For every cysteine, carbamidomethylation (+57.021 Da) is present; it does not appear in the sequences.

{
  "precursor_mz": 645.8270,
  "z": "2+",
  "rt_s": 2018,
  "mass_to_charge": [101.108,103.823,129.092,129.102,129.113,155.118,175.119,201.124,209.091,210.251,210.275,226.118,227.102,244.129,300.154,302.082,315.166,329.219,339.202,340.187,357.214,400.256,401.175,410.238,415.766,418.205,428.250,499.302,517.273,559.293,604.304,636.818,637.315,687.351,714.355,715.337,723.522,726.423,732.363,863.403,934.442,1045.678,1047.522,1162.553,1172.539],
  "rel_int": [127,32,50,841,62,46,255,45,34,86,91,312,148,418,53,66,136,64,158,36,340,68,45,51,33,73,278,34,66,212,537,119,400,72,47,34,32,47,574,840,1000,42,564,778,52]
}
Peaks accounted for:
| m/z | ion |
|---|---|
| 175.119 | y1 |
| 418.205 | y3 |
| 517.273 | y4 |
| 604.304 | y5 |
| 732.363 | y6 |
| 863.403 | y7 |
| 934.442 | y8 |
| 1047.522 | y9 |
| 1162.553 | y10 |
| 244.129 | b2 |
| 357.214 | b3 |
| 428.250 | b4 |
| 559.293 | b5 |
| 687.351 | b6 |
| 401.175 | y3-NH3 |
| 714.355 | y6-H2O |
| 715.337 | y6-NH3 |
| 226.118 | b2-H2O |
| 227.102 | b2-NH3 |
| 339.202 | b3-H2O |
| 340.187 | b3-NH3 |
| 410.238 | b4-H2O |
| 101.108 | a1 |
| 329.219 | a3 |
| 400.256 | a4 |
| 636.818 | prec-H2O^2 |
| 637.315 | prec-NH3^2 |
| 300.154 | DIA internal |
| 315.166 | QSV internal |
| 129.113 | immonium R |
Top candidate: KDIAMQSVNER, probability 0.99
Modified residues: none
Calculated mass: 1289.6398 Da
Matched intensity: 84%
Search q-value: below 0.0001
Source protein: Histidinol dehydrogenase (hisD, A0A3Q8CKL1)
Measured neutral mass: 1289.639 Da
Residues whose order the peaks leave open: N9-E10

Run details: The sample: organism: Liquorilactobacillus hordei; strain: TMW 1.1822; material: whole culture cells; treatment: none (single culture); time: 10 hour; medium: water kefir medium. Digestion enzyme: trypsin. Fragmentation: HCD; instrument: Q Exactive HF.